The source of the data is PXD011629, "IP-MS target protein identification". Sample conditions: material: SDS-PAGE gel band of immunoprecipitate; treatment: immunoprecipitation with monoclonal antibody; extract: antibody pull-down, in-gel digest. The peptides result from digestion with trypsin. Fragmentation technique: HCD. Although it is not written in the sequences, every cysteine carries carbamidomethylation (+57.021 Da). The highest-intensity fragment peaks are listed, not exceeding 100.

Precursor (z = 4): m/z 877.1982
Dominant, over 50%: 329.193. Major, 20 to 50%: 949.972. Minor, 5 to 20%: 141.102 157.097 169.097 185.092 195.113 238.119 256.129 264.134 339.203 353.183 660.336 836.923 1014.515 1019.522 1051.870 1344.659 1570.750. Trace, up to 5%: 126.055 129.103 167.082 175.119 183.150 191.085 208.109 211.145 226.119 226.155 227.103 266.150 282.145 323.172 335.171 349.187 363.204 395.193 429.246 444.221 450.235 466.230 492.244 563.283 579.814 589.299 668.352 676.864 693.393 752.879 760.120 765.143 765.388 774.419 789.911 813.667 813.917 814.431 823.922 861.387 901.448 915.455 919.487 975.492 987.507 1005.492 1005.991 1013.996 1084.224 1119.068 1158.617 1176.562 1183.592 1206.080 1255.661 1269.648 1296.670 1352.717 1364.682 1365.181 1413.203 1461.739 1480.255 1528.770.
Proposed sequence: APSPPPPAEAPKEPLQPEPAPPRPSGPATAEDPGR (0.90)
PTMs: none; Formula: C155H241N43O50; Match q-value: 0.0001; From protein: EMILIN-2 (EMILIN2, Q9BXX0); Species: Homo sapiens; Neutral mass: 3504.764 Da; Residues whose order the peaks leave open: A1-P2, P7-A10, P11-K12, P14-L15, P19-A20, P21-E31, P33-G34
Peaks accounted for:
141.102,a2
157.097,int. PS-CO
167.082,int. PS-H2O
169.097,b2
175.119,y1
183.150,int. PL-CO
185.092,int. PS
195.113,int. PP
211.145,int. PL
226.119,int. QP
226.155,int. PK
227.103,int. EP
238.119,b3-H2O
256.129,b3
264.134,int. PSP-H2O
266.150,int. PPA
282.145,int. PSP
329.193,y3
335.171,b4-H2O
339.203,int. PLQ
353.183,b4
363.204,int. PPPA
395.193,int. PPAE
444.221,y4
450.235,b5
466.230,int. PPAEA
492.244,int. PPPAE
563.283,int. PPPAEA
589.299,int. PPPPAE
693.393,int. PKEPLQ
752.879,y15++
836.923,y17++
901.448,y18++
915.455,b10
949.972,y19++
1005.492,y20-NH3++
1005.991,y20-NH3++ iso1
1013.996,y20++
1019.522,y30+++
1051.870,y31+++
1084.224,y32+++
1119.068,y22++
1183.592,y23++
1269.648,b13
1480.255,y29++
1528.770,y30++